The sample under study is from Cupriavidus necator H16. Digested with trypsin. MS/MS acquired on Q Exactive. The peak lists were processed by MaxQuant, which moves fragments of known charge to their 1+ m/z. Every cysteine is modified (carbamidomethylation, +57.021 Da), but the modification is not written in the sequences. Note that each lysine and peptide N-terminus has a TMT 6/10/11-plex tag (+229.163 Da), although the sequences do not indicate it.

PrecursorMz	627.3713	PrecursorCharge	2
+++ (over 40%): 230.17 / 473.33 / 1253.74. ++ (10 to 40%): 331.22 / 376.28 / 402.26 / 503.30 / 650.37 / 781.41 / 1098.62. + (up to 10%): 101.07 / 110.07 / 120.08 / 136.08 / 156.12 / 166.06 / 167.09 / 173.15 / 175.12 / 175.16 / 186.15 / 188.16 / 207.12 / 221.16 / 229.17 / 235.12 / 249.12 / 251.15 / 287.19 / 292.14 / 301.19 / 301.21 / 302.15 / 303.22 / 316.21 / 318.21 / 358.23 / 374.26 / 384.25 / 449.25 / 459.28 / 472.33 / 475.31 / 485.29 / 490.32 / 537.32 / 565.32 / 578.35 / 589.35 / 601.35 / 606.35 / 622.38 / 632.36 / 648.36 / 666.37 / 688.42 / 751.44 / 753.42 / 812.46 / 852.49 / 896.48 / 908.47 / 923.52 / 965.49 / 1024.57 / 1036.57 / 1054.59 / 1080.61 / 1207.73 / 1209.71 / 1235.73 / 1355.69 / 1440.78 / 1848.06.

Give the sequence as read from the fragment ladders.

Precursor m/z 627.3713, charge 2+, neutral mass 1252.728 Da.

The y series is read from the C-terminus and starts from water plus a proton (19.018):
y1 376.28: +357.26 = K(+229.16)
y2 473.33: +97.05 = P
y4 751.44: +278.11 = a gap that fits D + Y, or F + M (order open)
y5 852.49: +101.05 = T
y6 923.52: +71.03 = A
Gap between the last y ion and the whole peptide (MH+): 330.22 = T with the terminal +229.16

b series, read from the N-terminus, beginning at a proton (1.007):
b1 331.22: +330.21 = T with the terminal +229.16
b2 402.26: +71.04 = A
b3 503.30: +101.04 = T
b4 650.37: +147.07 = F
b5 781.41: +131.04 = M
Last b ion to MH+ minus water: 454.31 = a gap that fits K(+229.16) + P (order open)

Calculated mass 1252.726 Da; matched peptide TATFMPK.

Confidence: almost certain
Annotation: imm(F) at 120.08, cleaved tag at 230.17, a1 at 303.22, b1 at 331.22, a2 at 374.26, y1 at 376.28, b2-H2O at 384.25, b2 at 402.26, y2 at 473.33, a3 at 475.31, b3-H2O at 485.29, b3 at 503.30, a4 at 622.38, b4-H2O at 632.36, b4 at 650.37, y4 at 751.44, a5 at 753.42, b5 at 781.41, y5 at 852.49, y6 at 923.52, precursor at 1253.74